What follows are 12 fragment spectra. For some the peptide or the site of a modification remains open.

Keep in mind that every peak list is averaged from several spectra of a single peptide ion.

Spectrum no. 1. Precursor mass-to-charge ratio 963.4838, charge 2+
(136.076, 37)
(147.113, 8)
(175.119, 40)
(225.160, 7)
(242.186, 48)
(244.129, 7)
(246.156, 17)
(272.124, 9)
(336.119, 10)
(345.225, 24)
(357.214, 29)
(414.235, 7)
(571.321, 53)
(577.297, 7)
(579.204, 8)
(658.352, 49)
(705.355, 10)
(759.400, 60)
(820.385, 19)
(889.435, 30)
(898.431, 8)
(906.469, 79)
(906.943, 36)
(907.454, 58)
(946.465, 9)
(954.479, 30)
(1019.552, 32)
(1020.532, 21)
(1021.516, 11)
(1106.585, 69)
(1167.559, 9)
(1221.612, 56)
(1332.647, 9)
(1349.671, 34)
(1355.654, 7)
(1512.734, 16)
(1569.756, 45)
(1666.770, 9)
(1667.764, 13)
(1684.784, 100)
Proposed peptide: LKN[Deamidated]GYQDSLFTSPEVAR
Conf.: 0.99
Not ruled out: n/a
Modified residues: deamidation on N3; Elemental formula: C85H132N22O29
Identified fragments: 175.119 (y1 +R), 246.156 (y2 +A), 345.225 (y3 +V), 571.321 (y5 +PE), 658.352 (y6 +S), 759.400 (y7 +T), 906.469 (y8 +F), 1019.552 (y9 +L), 1106.585 (y10 +S), 1221.612 (y11 +D), 1349.671 (y12 +Q), 1512.734 (y13 +Y), 1569.756 (y14 +G), 1684.784 (y15 +N[Deamidated]), 906.943 (y16^2 +K), 242.186 (b2 +LK), 357.214 (b3 +N[Deamidated]), 414.235 (b4 +G), 577.297 (b5 +Y), 705.355 (b6 +Q), 820.385 (b7 +D), 1167.559 (b10 +SLF), 1355.654 (b12 +TS), 1332.647 (y12-NH3), 1666.770 (y15-H2O), 1667.764 (y15-NH3), 898.431 (y16-NH3^2), 225.160 (b2-NH3), 954.479 (p-H2O^2), 244.129 (int. KN[Deamidated]), 336.119 (int. N[Deamidated]GY), 136.076 (immonium Y), 907.454 (y16^2 13C)

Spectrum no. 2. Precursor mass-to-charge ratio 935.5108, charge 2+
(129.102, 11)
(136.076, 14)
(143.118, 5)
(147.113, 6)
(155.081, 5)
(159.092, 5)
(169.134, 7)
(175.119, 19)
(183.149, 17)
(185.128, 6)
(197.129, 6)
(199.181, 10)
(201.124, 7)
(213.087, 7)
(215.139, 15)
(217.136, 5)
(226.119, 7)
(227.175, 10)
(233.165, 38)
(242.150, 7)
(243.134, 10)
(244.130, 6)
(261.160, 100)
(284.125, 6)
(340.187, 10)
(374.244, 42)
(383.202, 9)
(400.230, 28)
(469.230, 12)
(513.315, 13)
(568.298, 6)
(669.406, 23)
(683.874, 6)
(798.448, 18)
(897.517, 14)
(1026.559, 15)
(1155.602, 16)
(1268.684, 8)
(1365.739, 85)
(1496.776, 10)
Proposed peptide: LFLMPLEEVEGVLPGAR
Conf.: 0.99
Not ruled out: n/a
Modified residues: none; Elemental formula: C86H140N20O24S
Identified fragments: 175.119 (y1 +R), 400.230 (y4 +PGA), 513.315 (y5 +L), 669.406 (y7 +GV), 798.448 (y8 +E), 897.517 (y9 +V), 1026.559 (y10 +E), 1155.602 (y11 +E), 1268.684 (y12 +L), 1365.739 (y13 +P), 1496.776 (y14 +M), 261.160 (b2 +LF), 374.244 (b3 +L), 383.202 (y4-NH3), 233.165 (a2), 155.081 (int. PG), 215.139 (int. LE-CO), 226.119 (int. PGA), 243.134 (int. LE), 340.187 (int. PLE), 469.230 (int. PLEE), 568.298 (int. PLEEV)

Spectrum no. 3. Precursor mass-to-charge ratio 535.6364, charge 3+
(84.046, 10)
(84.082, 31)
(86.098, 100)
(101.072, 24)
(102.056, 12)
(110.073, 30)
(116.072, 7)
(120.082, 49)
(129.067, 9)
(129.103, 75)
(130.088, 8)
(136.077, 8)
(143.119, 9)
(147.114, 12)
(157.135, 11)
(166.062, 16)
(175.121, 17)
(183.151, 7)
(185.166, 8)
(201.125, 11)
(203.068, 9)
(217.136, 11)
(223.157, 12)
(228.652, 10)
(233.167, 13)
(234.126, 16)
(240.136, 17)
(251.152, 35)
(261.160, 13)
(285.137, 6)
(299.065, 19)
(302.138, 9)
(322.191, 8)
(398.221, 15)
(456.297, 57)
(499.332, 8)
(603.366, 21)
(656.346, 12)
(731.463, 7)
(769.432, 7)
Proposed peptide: LHFISFEKFPLAR
Conf.: 0.99
Not ruled out: n/a
Modified residues: none; Elemental formula: C79H117N19O17
Identified fragments: 175.121 (y1 +R), 456.297 (y4 +PLA), 228.652 (y4^2), 603.366 (y5 +F), 731.463 (y6 +K), 251.152 (b2 +LH), 398.221 (b3 +F), 223.157 (a2), 201.125 (int. IS), 233.167 (int. FI-CO), 261.160 (int. FI), 285.137 (int. HF), 84.046 (immonium E-H2O), 84.082 (immonium K-NH3), 86.098 (immonium L/I), 102.056 (immonium E), 110.073 (immonium H), 120.082 (immonium F)

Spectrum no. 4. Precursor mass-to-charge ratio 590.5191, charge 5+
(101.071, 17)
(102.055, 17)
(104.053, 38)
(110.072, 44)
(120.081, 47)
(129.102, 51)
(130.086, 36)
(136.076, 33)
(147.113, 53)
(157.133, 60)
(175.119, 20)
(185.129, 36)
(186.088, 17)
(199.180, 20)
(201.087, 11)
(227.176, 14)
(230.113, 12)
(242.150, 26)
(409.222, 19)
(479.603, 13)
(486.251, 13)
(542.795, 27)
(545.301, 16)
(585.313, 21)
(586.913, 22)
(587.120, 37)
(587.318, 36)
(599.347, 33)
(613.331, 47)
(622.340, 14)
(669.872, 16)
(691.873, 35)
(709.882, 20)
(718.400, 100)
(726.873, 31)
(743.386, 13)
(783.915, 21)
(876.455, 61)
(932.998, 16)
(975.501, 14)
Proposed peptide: LAEKYHTQLLGQMPLHISLREDLDK
Conf.: 0.90
Not ruled out: n/a
Modified residues: none; Elemental formula: C131H214N36O39S
Identified fragments: 147.113 (y1 +K), 975.501 (y8), 613.331 (y10^2 +HI), 409.222 (y10^3), 669.872 (y11^2 +L), 718.400 (y12^2 +P), 783.915 (y13^2 +M), 876.455 (y15^2 +GQ), 932.998 (y16^2 +L), 622.340 (y16^3), 185.129 (b2 +LA), 486.251 (b8^2), 542.795 (b9^2 +L), 599.347 (b10^2 +L), 691.873 (b12^2 +GQ), 129.102 (y1-H2O), 130.086 (y1-NH3), 709.882 (y12-NH3^2), 587.318 (b5-H2O), 157.133 (a2), 586.913 (p-H2O^5), 587.120 (p-NH3^5), 186.088 (int. GQ), 199.180 (int. LL-CO), 201.087 (int. AE), 227.176 (int. LL), 230.113 (int. TQ), 242.150 (int. QL), 101.071 (immonium Q), 102.055 (immonium E), 104.053 (immonium M), 110.072 (immonium H), 136.076 (immonium Y)

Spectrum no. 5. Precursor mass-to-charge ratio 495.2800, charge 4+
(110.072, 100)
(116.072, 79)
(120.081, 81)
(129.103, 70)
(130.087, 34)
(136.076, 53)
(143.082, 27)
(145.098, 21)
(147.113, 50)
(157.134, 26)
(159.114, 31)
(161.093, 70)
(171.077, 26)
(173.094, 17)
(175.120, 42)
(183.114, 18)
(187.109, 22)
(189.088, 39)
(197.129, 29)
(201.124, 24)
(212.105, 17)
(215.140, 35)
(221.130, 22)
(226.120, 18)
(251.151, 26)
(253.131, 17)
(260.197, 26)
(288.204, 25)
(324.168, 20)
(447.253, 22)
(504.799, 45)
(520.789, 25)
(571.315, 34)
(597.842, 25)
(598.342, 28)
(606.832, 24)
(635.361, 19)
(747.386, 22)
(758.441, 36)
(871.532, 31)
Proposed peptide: LARPGGTLATFTSAGFVRR
Conf.: 0.90
Not ruled out: n/a
Modified residues: none; Elemental formula: C88H144N28O24
Identified fragments: 175.120 (y1 +R), 447.253 (y8^2), 520.789 (y9^2 +F), 571.315 (y10^2 +T), 606.832 (y11^2 +A), 635.361 (b7-H2O), 157.134 (a2), 212.105 (int. PGG), 120.081 (immonium F)

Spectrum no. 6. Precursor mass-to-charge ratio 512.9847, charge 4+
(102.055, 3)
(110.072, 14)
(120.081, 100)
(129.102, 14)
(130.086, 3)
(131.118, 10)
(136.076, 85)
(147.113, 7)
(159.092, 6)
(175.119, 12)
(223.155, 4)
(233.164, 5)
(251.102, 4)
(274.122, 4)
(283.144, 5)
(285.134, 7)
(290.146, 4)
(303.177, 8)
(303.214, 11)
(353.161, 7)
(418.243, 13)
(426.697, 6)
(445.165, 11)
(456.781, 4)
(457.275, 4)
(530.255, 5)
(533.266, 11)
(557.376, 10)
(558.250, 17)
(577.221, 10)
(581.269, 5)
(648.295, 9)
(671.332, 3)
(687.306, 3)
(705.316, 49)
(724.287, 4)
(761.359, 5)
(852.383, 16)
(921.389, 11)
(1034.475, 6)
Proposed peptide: LC[Carbamidomethyl]FHIFTDYFGDDDRK
Conf.: 0.99
Not ruled out: n/a
Modified residues: carbamidomethylation on C2; Elemental formula: C93H129N23O28S
Identified fragments: 147.113 (y1 +K), 303.214 (y2 +R), 418.243 (y3 +D), 533.266 (y4 +D), 648.295 (y5 +D), 705.316 (y6 +G), 353.161 (y6^2), 852.383 (y7 +F), 426.697 (y7^2), 274.122 (b2 +LC[Carbamidomethyl]), 558.250 (b4 +FH), 671.332 (b5 +I), 1034.475 (b8 +FTD), 129.102 (y1-H2O), 130.086 (y1-NH3), 687.306 (y6-H2O), 530.255 (a4), 285.134 (int. FH), 445.165 (int. C[Carbamidomethyl]FH), 110.072 (immonium H), 120.081 (immonium F), 136.076 (immonium Y)

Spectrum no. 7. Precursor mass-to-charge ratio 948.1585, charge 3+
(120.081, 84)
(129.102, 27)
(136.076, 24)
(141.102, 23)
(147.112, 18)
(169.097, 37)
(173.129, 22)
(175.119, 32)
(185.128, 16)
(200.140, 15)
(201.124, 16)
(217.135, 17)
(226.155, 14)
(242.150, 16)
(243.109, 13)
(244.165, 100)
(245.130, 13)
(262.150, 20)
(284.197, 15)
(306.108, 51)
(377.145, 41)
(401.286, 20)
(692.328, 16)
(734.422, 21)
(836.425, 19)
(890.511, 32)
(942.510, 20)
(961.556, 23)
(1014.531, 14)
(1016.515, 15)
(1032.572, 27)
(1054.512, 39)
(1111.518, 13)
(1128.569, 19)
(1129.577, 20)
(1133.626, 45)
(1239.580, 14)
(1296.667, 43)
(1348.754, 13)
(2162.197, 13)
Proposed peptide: LAVSSLEELAN[Deamidated]GTFLPAIGEIDELDPK
Conf.: 0.90
Not ruled out: n/a
Modified residues: deamidation on N11; Elemental formula: C127H204N28O45
Identified fragments: 147.112 (y1 +K), 244.165 (y2 +P), 1296.667 (y12), 185.128 (b2 +LA), 284.197 (b3 +V), 942.510 (b9), 1128.569 (b11 +AN[Deamidated]), 129.102 (y1-H2O), 226.155 (y2-H2O), 242.150 (int. AIG), 120.081 (immonium F), 1129.577 (b11 13C)

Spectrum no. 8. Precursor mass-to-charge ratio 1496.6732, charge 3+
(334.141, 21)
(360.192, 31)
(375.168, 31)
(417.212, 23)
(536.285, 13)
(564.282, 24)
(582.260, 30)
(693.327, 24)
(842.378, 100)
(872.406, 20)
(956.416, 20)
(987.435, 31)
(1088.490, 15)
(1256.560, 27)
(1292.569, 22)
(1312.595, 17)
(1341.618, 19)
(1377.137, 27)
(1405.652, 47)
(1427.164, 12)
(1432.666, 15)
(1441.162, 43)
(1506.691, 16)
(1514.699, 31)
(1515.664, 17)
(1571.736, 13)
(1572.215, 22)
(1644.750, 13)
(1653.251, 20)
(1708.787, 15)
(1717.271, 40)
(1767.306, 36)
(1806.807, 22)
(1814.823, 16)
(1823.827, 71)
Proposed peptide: LGWSQYHDTGFIDNNGPTHENQLGAGAFGGYQVNPYVGFEM
Conf.: 0.90
Not ruled out: n/a
Modified residues: none; Elemental formula: C202H279N53O63S
Identified fragments: 582.260 (y5), 842.378 (y7 +PY), 956.416 (y8 +N), 1806.807 (y17), 872.406 (b7), 987.435 (b8 +D), 1088.490 (b9 +T), 1292.569 (b11 +GF), 1405.652 (b12 +I), 1256.560 (b22^2), 1341.618 (b24^2 +LG), 1377.137 (b25^2 +A), 1441.162 (b27^2 +GA), 1514.699 (b28^2 +F), 1571.736 (b30^2 +GG), 1653.251 (b31^2 +Y), 1717.271 (b32^2 +Q), 1823.827 (b34^2 +VN), 1432.666 (b27-NH3^2), 1644.750 (b31-NH3^2), 1708.787 (b32-NH3^2), 1814.823 (b34-H2O^2), 334.141 (int. GFE), 360.192 (int. PYV), 375.168 (int. NPY), 417.212 (int. PYVG), 564.282 (int. PYVGF), 693.327 (int. PYVGFE), 1572.215 (b30^2 13C)

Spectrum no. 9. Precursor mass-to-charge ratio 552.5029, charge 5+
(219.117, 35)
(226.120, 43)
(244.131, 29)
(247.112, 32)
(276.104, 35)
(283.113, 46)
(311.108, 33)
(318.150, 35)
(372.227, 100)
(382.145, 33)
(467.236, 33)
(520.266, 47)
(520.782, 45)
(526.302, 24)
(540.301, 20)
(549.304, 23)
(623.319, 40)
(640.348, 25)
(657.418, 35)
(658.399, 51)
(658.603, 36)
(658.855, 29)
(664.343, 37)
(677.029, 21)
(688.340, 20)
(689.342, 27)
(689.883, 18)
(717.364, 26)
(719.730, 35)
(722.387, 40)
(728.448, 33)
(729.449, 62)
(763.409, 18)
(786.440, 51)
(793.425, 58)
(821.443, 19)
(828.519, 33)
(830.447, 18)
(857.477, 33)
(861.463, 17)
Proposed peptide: KPATAGMENRKPVVLQAHLDMVPQK
Conf.: 0.90
Not ruled out: n/a
Modified residues: none; Elemental formula: C120H204N36O34S2
Identified fragments: 372.227 (y3 +PQK), 717.364 (y6 +DMV), 830.447 (y7 +L), 640.348 (y11^2), 689.883 (y12^2 +V), 821.443 (y22^3), 526.302 (b6), 719.730 (b20^3), 763.409 (b21^3 +M), 226.120 (int. ATA-H2O), 244.131 (int. ATA)

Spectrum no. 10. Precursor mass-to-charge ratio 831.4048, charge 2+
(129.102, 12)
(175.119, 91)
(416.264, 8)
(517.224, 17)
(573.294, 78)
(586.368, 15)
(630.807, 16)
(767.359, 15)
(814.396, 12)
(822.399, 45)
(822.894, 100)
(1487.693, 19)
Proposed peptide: KGSEDNC[Carbamidomethyl]REVAAAVR
Conf.: 0.90
Not ruled out: n/a
Modified residues: carbamidomethylation on C7; Elemental formula: C65H112N24O25S
Identified fragments: 175.119 (y1 +R), 416.264 (y4 +AAV), 586.368 (y6 +VA), 573.294 (y10^2), 630.807 (y11^2 +D), 767.359 (y14^2 +GSE), 517.224 (b5), 1487.693 (b14), 822.399 (p-H2O^2), 822.894 (p-NH3^2)

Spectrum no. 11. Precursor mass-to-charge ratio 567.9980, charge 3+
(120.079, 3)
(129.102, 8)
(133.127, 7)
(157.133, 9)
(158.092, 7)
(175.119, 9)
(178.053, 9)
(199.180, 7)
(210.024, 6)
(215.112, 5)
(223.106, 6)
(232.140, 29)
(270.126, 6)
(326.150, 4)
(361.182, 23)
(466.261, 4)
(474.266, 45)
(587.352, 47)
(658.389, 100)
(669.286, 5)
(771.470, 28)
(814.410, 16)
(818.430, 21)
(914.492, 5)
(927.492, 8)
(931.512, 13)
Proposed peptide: LK[Label:2H(4)]GNTGENLLALLEGR
Conf.: 0.99
Not ruled out: n/a
Modified residues: a SILAC label on K2; Elemental formula: C73H124[2H]4N22O24
Identified fragments: 175.119 (y1 +R), 232.140 (y2 +G), 361.182 (y3 +E), 474.266 (y4 +L), 587.352 (y5 +L), 658.389 (y6 +A), 771.470 (y7 +L), 818.430 (b8), 931.512 (b9 +L), 466.261 (b9^2), 158.092 (y1-NH3), 215.112 (y2-NH3), 914.492 (b9-NH3)

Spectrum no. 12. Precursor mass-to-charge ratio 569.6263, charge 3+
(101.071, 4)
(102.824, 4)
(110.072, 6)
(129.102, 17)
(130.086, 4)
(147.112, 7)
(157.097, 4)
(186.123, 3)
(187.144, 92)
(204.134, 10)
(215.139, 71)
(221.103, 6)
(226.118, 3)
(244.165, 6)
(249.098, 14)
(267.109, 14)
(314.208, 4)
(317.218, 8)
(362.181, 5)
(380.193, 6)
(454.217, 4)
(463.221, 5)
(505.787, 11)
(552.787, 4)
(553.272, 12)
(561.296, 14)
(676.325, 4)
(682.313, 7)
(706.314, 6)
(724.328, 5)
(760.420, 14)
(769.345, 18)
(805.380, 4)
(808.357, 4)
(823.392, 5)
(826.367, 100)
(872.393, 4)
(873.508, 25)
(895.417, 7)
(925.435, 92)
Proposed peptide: KNIAASIHGHIGDMDK
Conf.: 0.60
Not ruled out: n/a
Identified fragments: 147.112 (y1 +K), 872.393 (y8), 676.325 (y13^2), 129.102 (y1-H2O), 130.086 (y1-NH3), 552.787 (y10-H2O^2), 553.272 (y10-NH3^2), 724.328 (y14-NH3^2), 226.118 (b2-NH3), 110.072 (immonium H)

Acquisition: Species sampled: Escherichia coli. Tandem mass spectra were obtained by HCD.